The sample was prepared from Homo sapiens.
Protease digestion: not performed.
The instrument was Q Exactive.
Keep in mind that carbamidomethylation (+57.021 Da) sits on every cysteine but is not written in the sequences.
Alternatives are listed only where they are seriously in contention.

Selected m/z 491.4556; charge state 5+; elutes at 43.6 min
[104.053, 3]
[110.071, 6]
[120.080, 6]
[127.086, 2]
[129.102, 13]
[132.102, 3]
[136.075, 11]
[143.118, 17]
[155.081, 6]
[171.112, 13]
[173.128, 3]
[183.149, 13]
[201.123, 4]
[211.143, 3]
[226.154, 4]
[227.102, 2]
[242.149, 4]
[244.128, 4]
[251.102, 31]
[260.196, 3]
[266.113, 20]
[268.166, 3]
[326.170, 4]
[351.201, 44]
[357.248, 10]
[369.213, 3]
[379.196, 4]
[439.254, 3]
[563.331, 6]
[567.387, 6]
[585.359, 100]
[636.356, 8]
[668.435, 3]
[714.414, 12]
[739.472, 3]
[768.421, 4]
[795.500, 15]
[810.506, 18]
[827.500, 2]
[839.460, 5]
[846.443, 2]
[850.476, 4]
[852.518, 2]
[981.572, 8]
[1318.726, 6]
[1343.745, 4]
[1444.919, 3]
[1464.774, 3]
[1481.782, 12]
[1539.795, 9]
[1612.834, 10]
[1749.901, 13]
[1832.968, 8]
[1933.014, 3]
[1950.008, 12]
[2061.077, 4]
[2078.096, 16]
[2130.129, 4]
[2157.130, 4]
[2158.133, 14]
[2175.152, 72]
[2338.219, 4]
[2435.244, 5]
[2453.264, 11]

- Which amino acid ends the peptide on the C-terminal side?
  Q, that is, glutamine.

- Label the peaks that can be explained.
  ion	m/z
y2+ +PQ	244.128
y5+ +HRV	636.356
y11+	1318.726
y12+ +Y	1481.782
y13+ +M	1612.834
y14+ +H	1749.901
y16+ +SL	1950.008
y17+ +K	2078.096
y18+ +P	2175.152
y19+ +Y	2338.219
y2-NH3+	227.102
y3-NH3+	326.170
y12-NH3+	1464.774
y17-NH3+	2061.077
y18-H2O+	2157.130
y18-NH3+	2158.133
a2+	251.102
int. PKSLH	563.331
immonium M	104.053
immonium H	110.071
immonium Y	136.075

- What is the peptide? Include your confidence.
  1. DYPKSLHMYANRLLDHRVPQ: 99%

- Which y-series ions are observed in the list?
  y2, y5, y11, y12, y13, y14, y16, y17, y18 and y19.

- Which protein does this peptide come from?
  Apolipoprotein B-100 (APOB, P04114), residues 1199 to 1218.

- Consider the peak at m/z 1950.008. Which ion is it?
  What appears at m/z 1950.008 is y16+, namely the last 16 residues (SLHMYANRLLDHRVPQ), charge 1+.